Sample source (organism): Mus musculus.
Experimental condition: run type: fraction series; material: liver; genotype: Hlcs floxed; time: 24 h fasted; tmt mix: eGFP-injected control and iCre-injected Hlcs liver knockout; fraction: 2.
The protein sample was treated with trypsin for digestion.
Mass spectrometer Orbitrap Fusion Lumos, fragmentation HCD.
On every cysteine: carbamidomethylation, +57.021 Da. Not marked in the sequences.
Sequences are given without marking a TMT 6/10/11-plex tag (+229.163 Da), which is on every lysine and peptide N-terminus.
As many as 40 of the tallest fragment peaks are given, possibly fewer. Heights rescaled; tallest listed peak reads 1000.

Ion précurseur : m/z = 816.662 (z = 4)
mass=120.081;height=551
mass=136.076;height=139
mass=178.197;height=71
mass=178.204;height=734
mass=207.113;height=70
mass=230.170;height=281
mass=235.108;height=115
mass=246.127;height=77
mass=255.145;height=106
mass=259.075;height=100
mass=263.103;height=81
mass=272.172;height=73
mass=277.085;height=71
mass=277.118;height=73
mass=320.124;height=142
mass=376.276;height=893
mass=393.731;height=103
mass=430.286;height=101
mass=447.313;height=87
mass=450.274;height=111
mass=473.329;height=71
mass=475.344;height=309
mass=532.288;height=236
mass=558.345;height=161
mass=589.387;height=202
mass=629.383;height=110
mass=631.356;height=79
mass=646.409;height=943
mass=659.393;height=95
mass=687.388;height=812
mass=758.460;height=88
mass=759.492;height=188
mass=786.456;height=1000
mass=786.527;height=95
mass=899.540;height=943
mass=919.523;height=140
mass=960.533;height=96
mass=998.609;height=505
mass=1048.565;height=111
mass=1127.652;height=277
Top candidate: SIQEVLVEM(ox)TDGGVDYSFECIGNVK (very strong, 99%)
Mods: oxidation on M9
Molecular formula: C136[13C]8H229N31[15N]2O48S2
Calculated mass: 3262.6143 Da
Backbone bonds with an ion: 14 of 24
Source protein: Alcohol dehydrogenase class-3 (Adh5, P28474)
Taxon: Mus musculus
Precursor neutral mass: 3262.619 Da
Annotated peaks: 376.276 -> y1, 475.344 -> y2, 589.387 -> y3, 646.409 -> y4, 759.492 -> y5, 919.523 -> y6, 1048.565 -> y7, 430.286 -> b2, 558.345 -> b3, 687.388 -> b4, 786.456 -> b5, 899.540 -> b6, 998.609 -> b7, 1127.652 -> b8, 629.383 -> y4-NH3, 659.393 -> a4, 758.460 -> a5, 207.113 -> SF-CO internal, 235.108 -> SF internal, 259.075 -> EM(ox)-H2O internal, 277.085 -> EM(ox) internal, 277.118 -> FE internal, 120.081 -> imm. F, 136.076 -> imm. Y, 230.170 -> tag ion